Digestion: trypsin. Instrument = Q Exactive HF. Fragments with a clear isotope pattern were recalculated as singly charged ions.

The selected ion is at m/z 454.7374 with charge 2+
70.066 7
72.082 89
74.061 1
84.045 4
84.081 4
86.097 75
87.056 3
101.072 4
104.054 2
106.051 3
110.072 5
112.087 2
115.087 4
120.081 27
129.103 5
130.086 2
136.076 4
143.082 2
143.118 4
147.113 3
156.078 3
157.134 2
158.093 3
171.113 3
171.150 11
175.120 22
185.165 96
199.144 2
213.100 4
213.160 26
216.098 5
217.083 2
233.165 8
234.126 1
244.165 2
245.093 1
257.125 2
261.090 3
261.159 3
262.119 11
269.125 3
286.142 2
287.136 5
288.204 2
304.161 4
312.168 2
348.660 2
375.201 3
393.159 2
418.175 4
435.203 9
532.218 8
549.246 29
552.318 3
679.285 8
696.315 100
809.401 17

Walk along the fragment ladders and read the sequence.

Converting the precursor at m/z 454.7374 (2+) to neutral mass gives 907.460 Da.

y ladder (C-terminus first), start = water + proton (19.018):
y1 175.120: +156.102 = R
y2 304.161: +129.041 = E
y3 435.203: +131.042 = M
y4 549.246: +114.043 = N
y5 696.315: +147.069 = F
y6 809.401: +113.086 = L/I
Subtracting the last y ion from MH+: 99.07 = V

Peptide: VLFNMER | calculated mass: 907.459 Da. Caveat: nothing in these steps tells L from I.

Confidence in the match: very high
Fragment ions:
- V immonium, 72.082
- E-H2O immonium, 84.045
- L/I immonium, 86.097
- N immonium, 87.056
- M immonium, 104.054
- R-NH3 immonium, 112.087
- F immonium, 120.081
- y1-NH3, 158.093
- y1, 175.120
- a2, 185.165
- b2, 213.160
- LF-CO internal, 233.165
- FN-CO internal, 234.126
- ME internal, 261.090
- LF internal, 261.159
- FN internal, 262.119
- y2-NH3, 287.136
- y2, 304.161
- y5^2, 348.660
- LFN internal, 375.201
- FNM internal, 393.159
- y3-NH3, 418.175
- y3, 435.203
- y4-NH3, 532.218
- y4, 549.246
- y5-NH3, 679.285
- y5, 696.315
- y6, 809.401